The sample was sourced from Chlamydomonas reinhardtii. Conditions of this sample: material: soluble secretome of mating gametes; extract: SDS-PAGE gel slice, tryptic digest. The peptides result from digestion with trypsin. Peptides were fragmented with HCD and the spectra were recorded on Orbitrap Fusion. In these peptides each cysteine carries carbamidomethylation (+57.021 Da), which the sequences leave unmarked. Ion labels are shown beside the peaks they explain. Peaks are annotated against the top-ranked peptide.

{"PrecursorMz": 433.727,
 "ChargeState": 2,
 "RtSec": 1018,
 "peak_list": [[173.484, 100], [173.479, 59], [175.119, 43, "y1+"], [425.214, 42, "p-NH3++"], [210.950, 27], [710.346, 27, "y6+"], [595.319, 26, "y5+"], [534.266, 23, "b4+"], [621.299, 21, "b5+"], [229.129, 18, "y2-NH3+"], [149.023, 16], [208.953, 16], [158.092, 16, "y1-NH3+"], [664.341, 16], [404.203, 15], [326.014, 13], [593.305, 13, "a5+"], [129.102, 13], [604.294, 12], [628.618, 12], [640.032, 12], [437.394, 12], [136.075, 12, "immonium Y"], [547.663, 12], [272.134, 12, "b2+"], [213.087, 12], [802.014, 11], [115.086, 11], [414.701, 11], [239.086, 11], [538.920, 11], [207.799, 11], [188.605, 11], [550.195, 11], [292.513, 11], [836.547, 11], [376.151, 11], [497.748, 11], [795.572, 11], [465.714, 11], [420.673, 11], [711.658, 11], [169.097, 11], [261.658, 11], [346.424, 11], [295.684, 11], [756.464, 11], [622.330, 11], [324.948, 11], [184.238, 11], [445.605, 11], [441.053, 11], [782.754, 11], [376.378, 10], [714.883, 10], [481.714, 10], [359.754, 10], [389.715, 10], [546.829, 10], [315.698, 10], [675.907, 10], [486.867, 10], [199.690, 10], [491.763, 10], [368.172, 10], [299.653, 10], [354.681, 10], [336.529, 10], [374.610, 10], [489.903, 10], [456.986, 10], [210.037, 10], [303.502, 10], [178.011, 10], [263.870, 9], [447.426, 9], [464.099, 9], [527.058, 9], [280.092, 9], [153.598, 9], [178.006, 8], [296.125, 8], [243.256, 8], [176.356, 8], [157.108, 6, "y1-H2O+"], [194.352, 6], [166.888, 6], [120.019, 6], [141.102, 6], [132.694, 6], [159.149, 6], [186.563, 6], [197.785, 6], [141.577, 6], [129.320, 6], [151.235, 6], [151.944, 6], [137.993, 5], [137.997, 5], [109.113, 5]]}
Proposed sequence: RDYVSAR
Confidence in the match: 0.98
Elemental formula: C36H59N13O12; Theoretical neutral mass: 865.4406 Da; Matched intensity: 20%; Cleavages seen: 5 of 6